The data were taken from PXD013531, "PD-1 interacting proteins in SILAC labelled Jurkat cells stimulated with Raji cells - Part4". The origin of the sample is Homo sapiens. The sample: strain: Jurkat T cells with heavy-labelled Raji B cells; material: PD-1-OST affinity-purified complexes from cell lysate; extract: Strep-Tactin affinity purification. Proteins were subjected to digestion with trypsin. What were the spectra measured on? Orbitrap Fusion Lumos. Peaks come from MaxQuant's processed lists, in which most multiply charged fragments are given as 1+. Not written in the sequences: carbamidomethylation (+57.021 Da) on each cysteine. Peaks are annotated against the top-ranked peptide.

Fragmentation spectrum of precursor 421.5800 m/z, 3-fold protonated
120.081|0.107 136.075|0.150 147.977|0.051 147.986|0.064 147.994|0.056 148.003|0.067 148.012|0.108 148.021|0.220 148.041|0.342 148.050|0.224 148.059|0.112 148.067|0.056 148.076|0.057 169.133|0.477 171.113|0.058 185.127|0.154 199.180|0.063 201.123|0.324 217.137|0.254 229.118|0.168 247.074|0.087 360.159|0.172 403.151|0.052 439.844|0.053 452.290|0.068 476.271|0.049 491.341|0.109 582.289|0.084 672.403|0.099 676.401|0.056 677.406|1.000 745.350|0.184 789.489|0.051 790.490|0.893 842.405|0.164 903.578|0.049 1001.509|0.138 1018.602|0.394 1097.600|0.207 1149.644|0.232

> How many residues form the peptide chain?
Length: 11 residues.

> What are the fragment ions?
LG internal: 171.11
y1: 185.13
DL-28 internal: 201.12
a2: 217.14
DL internal: 229.12
MD internal: 247.07
b3: 360.16
y8^2: 452.29
y4: 491.34
y6: 677.41
y7: 790.49
y8: 903.58
y9: 1018.60
y10: 1149.64

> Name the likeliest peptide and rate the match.
LMDLLGEGLK(+8.01)R(+10.01) 99%